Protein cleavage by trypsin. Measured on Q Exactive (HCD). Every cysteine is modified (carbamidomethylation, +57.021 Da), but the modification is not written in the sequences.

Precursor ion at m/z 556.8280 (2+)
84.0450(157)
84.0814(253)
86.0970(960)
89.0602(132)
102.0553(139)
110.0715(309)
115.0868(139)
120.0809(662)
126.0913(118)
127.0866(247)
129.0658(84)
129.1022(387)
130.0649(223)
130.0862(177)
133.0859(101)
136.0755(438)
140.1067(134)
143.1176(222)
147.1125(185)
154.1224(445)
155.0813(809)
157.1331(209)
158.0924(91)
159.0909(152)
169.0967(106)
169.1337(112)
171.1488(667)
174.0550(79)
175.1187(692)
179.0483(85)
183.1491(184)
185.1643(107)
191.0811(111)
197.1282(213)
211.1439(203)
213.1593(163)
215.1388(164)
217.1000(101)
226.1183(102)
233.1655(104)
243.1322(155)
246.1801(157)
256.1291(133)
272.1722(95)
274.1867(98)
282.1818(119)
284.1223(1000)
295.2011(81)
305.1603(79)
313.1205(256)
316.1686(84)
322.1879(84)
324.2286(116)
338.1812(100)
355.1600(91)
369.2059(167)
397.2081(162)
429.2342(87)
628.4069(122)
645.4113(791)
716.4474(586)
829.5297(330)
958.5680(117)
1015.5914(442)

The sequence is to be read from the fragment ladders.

The precursor's neutral mass is 1111.641 Da, given m/z 556.8280 and charge 2+.

y ions in order from the C-terminus, measured from water plus a proton (19.018):
y1 175.1187: +156.1009 = R
y2 322.1879: +147.0692 = F
y? 645.4113: +323.2234 = an unresolved gap
y? 716.4474: +71.0361 = A
y? 829.5297: +113.0823 = L/I
y? 958.5680: +129.0383 = E
y? 1015.5914: +57.0234 = G
Final y -> MH+: 97.06 = P

With a proton (1.007) as the starting point, the b ladder from the N-terminus reads:
b2 155.0813: +154.0740 = tentatively G + P, order unknown
b3 284.1223: +129.0410 = E
b4 397.2081: +113.0858 = L/I

These steps get as far as PGELA[gap 323.2234]FR, leaving the gaps open. Read L as L or I.

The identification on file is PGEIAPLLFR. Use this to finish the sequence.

Gap 323.2234 -> PLL (323.221)
Calculated mass 1111.639 Da; observed 1111.641 Da.

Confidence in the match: 0.99
Peak identities:
mz,ion
175.1187,y1
322.1879,y2
645.4113,y5
716.4474,y6
829.5297,y7
958.5680,y8
1015.5914,y9
155.0813,b2
284.1223,b3
397.2081,b4
158.0924,y1-NH3
305.1603,y2-NH3
127.0866,a2
256.1291,a3
169.0967,internal AP
183.1491,internal PL-CO
211.1439,internal PL
215.1388,internal EI-CO
243.1322,internal EI
282.1818,internal IAP
324.2286,internal PLL
84.0450,E-H2O immonium
86.0970,L/I immonium
102.0553,E immonium
120.0809,F immonium